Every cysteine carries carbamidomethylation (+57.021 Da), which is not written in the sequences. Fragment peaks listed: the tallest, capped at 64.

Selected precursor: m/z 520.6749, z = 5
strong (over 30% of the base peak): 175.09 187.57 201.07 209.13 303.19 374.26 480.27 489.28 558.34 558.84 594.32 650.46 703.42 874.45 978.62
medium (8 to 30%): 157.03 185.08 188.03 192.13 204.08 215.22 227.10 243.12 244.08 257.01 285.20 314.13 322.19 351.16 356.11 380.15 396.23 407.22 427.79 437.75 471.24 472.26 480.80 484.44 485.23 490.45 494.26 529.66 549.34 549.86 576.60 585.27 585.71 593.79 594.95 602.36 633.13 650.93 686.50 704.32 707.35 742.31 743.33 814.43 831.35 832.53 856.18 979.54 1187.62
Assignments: 175.09 y1, 303.19 y2, 374.26 y3, 187.57 y3++, 489.28 y4, 602.36 y5, 703.42 y6, 831.35 y7, 978.62 y8, 558.34 y9++, 593.79 y10++, 650.46 y11++, 380.15 b6++, 874.45 b7, 437.75 b7++, 494.26 b8++, 1187.62 b10, 285.20 y2-H2O, 471.24 y4-H2O, 814.43 y7-NH3, 227.10 b2-NH3, 472.26 y4-NH3 or b12+++, 707.35 b12++ or y12++, 742.31 b6-NH3 or y13++, 490.45 y4 isotope, 704.32 y6 isotope, 979.54 y8 isotope
Peptide call: SRKEEEDLEALIAHFQTLDAKR
Confidence: 0.99
Other candidates: none close
Modified residues: none
Elemental formula: C112H183N33O38
Calculated mass: 2598.3402 Da
Error: -0.8 ppm
Cleavages seen: 15 of 21
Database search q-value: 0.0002
Protein: Kelch domain-containing protein 4 (KLHDC4, Q8TBB5)
Residues: 29-50
Protein's organism: Homo sapiens

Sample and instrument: The sample was taken from Homo sapiens. The sample: strain: U2OS; material: cell lysate immunoprecipitate; treatment: neocarzinostatin; time: 2 h; antibody: S2P-RNAPII; extract: immunoprecipitation, on-bead digestion. The proteins underwent trypsin digestion. Mass spectrometer Orbitrap Fusion Lumos, fragmentation HCD. Fragments were measured at unit resolution, so match them within 0.5 m/z.